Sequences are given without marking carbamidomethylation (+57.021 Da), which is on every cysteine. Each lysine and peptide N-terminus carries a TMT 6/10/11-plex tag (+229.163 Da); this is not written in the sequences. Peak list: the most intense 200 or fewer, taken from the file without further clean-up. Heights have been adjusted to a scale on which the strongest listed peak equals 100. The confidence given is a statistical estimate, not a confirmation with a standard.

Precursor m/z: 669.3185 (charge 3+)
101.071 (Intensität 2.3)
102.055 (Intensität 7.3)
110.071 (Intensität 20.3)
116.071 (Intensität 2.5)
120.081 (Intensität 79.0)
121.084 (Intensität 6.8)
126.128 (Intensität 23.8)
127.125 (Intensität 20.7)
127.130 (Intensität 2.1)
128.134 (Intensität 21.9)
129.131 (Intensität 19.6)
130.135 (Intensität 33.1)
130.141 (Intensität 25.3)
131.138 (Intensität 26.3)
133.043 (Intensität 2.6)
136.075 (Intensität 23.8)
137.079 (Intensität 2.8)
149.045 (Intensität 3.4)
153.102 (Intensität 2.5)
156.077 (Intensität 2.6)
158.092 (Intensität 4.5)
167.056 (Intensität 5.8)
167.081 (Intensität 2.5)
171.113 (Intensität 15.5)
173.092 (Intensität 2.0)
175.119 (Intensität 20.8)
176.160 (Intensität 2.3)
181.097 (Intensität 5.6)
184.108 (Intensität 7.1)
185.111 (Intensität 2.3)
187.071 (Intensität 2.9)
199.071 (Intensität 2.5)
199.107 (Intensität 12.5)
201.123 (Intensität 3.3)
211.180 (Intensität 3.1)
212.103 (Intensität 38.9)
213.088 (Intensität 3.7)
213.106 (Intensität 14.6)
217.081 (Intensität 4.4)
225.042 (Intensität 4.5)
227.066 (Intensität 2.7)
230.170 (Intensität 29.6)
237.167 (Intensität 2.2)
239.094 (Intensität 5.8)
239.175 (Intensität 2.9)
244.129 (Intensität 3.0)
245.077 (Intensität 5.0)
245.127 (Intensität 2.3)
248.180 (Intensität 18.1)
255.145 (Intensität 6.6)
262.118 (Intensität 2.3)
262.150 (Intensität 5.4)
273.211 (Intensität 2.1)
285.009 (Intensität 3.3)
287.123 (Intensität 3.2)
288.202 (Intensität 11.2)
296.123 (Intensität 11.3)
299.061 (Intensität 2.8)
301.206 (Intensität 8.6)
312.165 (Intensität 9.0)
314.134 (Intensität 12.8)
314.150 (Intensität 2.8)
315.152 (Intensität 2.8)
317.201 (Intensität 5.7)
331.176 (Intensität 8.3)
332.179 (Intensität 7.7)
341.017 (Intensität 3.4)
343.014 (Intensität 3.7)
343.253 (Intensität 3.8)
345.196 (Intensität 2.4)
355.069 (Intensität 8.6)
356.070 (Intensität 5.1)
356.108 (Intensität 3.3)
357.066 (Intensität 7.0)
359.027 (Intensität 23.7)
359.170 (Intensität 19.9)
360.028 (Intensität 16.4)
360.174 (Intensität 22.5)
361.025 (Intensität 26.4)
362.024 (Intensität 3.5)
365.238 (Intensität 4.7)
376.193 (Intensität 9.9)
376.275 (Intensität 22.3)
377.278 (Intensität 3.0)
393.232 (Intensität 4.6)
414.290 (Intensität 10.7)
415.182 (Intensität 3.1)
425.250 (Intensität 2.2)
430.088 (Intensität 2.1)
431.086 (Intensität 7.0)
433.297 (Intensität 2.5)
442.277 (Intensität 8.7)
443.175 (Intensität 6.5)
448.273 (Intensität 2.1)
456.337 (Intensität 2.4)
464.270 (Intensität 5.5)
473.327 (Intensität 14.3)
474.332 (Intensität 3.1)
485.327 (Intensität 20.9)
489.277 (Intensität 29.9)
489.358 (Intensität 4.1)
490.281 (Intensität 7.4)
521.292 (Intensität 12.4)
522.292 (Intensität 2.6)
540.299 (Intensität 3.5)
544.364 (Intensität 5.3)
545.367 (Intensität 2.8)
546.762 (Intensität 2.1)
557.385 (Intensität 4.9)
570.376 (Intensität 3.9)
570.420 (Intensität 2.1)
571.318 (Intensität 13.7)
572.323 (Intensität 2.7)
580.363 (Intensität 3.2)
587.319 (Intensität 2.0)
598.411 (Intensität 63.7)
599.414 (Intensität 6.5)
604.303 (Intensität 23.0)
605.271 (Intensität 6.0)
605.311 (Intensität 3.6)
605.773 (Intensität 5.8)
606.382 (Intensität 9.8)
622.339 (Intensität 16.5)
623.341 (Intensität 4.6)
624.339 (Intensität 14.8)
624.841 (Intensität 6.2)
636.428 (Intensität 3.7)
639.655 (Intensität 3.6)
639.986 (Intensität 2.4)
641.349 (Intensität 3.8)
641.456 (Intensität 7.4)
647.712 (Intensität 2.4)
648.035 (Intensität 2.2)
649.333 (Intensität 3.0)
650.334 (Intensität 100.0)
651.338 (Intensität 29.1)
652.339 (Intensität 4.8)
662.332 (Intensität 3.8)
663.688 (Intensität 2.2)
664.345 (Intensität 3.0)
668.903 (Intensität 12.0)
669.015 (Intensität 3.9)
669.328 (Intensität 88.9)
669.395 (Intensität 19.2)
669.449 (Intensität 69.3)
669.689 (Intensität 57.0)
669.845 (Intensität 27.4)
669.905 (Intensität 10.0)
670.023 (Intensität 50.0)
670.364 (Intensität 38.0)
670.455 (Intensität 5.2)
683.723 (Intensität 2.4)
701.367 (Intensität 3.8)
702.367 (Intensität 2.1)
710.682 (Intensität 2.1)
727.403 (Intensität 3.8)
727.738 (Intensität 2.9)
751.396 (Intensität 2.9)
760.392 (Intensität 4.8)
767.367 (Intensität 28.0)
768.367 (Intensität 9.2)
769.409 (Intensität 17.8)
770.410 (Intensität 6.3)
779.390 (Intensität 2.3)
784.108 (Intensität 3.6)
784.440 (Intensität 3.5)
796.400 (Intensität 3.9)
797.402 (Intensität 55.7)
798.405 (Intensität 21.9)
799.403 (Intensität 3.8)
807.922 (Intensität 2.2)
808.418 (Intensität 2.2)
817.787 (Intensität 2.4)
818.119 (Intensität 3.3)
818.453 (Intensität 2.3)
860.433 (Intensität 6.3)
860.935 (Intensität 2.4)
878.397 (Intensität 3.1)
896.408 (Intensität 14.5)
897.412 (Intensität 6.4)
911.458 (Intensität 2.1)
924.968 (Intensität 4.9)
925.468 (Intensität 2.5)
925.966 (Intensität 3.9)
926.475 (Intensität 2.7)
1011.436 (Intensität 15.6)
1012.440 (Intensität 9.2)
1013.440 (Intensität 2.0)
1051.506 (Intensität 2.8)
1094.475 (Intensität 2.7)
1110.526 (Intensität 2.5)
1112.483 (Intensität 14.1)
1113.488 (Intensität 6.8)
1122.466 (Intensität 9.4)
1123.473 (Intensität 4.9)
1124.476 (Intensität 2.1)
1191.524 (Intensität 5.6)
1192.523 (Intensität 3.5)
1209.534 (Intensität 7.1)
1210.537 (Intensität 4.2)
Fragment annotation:
y1 +R 175.119
y2 +S 262.150
y3 +N 376.193
y4 +L 489.277
y5 +D 604.303
y6 +Y 767.367
y7 +E 896.408
y8 +D 1011.436
y9 +T 1112.483
y10 +P 1209.534
y10²⁺ 605.271
b1 +S 317.201
b2 +F 464.270
b3 +G 521.292
b4 +E 650.334
b5 +F 797.402
b8 +PTD 1110.526
y1-NH3 158.092
y2-NH3 245.127
y3-NH3 359.170
y7-H2O 878.397
y9-H2O 1094.475
y10-H2O 1191.524
b5-H2O 779.390
a4 622.339
a5 769.409
int PT-CO 171.113
int PT-H2O 181.097
int GE 187.071
int TD-H2O 199.071
int PT 199.107
int TD 217.081
int DE-H2O 227.066
int DE 245.077
int PTD-H2O 296.123
int PTD 314.134
int PTDE 443.175
E immonium 102.055
F immonium 120.081
Y immonium 136.075
intact tag 230.170
reporter 126.128
reporter 127.125
reporter 127.130
reporter 128.134
reporter 129.131
reporter 130.135
reporter 130.141
reporter 131.138
F immonium 13C 121.084
Y immonium 13C 137.079
y4 13C 490.281
b3 13C 522.292
y5 13C 605.311
y10²⁺ 13C 605.773
a4 13C 623.341
b4 13C 651.338
b4 13C2 652.339
y6 13C 768.367
a5 13C 770.410
b5 13C 798.405
b5 13C2 799.403
y7 13C 897.412
y8 13C 1012.440
y8 13C2 1013.440
y9 13C 1113.488
y10-H2O 13C 1192.523
y10 13C 1210.537
Peptide candidates:
1. SFGEFPTDEYDLNSR (prob. 0.99)
Modifications: only the fixed ones
Formula: C86[13C]4H129N20[15N]O31
Mass error: +3.4 ppm
Share of listed intensity explained: 46%
Backbone bonds with an ion: 14 of 14
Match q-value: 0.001
Protein: Periplasmic [NiFe] hydrogenase large subunit (DQK91_07035, A0A6P1ZIP9)
Protein's organism: Oceanidesulfovibrio marinus
Observed mass: 2004.934 Da
Specificity: one end was not made by the enzyme

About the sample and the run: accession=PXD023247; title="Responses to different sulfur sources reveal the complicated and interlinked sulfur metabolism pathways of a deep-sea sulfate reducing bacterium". The sample was prepared from Oceanidesulfovibrio marinus. Protease for the digest: trypsin. Acquisition: HCD on Q Exactive Plus.